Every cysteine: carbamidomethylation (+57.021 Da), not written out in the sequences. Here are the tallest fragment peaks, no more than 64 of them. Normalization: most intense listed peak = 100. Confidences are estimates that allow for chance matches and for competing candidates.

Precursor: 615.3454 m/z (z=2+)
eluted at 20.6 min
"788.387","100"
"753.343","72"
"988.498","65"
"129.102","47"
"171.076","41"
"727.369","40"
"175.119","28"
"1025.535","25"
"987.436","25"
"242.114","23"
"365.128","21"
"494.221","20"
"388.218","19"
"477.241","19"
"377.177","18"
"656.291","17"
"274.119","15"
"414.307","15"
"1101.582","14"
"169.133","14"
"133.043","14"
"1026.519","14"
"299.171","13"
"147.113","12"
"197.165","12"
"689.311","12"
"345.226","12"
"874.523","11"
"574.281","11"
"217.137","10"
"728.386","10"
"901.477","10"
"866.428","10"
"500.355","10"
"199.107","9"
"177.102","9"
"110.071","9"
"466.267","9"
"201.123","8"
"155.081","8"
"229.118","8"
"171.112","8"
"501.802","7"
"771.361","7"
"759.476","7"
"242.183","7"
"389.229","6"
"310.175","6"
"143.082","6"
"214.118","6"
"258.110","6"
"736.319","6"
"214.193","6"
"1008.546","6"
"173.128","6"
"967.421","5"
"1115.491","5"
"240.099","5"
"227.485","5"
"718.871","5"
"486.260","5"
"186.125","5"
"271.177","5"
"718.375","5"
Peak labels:
175.119  y1
477.241  y4
788.387  y7
901.477  y8
988.498  y9
1101.582  y10
242.183  b2
771.361  y7-17
214.193  a2
Putative peptide: KISIPVDTSNR (99%)
Mods: none
Formula: C52H92N16O18
Theoretical neutral mass: 1228.6776 Da
Mass error: -1.1 ppm
Explained intensity: 26%
Bond coverage: 6 of 10
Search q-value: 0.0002
From protein: T-complex protein 1 subunit gamma (CCT3, Q3T0K2)
Organism: Bos taurus
Precursor neutral mass: 1228.676 Da
Order not shown by the fragments: P5-D7, T8-N10

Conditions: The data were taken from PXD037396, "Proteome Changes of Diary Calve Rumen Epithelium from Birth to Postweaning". In terms of species, the sample is from Bos taurus. Protease for the digest: trypsin. Measured on Q Exactive HF (HCD).